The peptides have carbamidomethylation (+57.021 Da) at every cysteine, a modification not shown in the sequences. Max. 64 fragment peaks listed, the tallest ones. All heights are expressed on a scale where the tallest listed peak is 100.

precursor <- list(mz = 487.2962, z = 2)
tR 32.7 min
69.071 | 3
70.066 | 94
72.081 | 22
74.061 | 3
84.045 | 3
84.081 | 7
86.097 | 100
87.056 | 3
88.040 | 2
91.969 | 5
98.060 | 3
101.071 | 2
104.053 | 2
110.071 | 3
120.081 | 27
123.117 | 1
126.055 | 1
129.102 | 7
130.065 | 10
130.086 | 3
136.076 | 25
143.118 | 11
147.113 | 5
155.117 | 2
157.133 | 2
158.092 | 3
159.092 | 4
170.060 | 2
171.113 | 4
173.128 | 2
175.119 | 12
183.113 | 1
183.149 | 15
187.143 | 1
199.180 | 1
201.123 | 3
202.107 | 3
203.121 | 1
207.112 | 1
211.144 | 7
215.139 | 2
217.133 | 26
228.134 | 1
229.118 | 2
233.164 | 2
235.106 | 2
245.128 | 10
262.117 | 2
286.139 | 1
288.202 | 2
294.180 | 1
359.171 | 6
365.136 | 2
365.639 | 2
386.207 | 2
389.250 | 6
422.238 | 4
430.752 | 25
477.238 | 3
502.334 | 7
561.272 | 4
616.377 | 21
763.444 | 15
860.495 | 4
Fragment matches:
70.066	P immonium
74.061	T immonium
86.097	L/I immonium
87.056	N immonium
120.081	F immonium
158.092	y1-NH3
175.119	y1
183.149	a2
187.143	internal-LT-CO
211.144	b2
215.139	internal-LT
217.133	internal-PF-CO
228.134	internal-NL
245.128	internal-PF
262.117	internal-FN
288.202	y2
359.171	internal-PFN
389.250	y3
422.238	y7-NH3^2
430.752	y7^2
502.334	y4
616.377	y5
763.444	y6
860.495	y7
Proposed sequence: LPFNLTLR (confidence 0.99)
Mods: none; Theoretical neutral mass: 972.5757 Da; Precursor error: +2.3 ppm; Matched intensity: 71%; Bonds covered: 7 of 7

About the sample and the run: Proteins were proteolysed with trypsin. The spectra come from Q Exactive, and fragmentation was by HCD.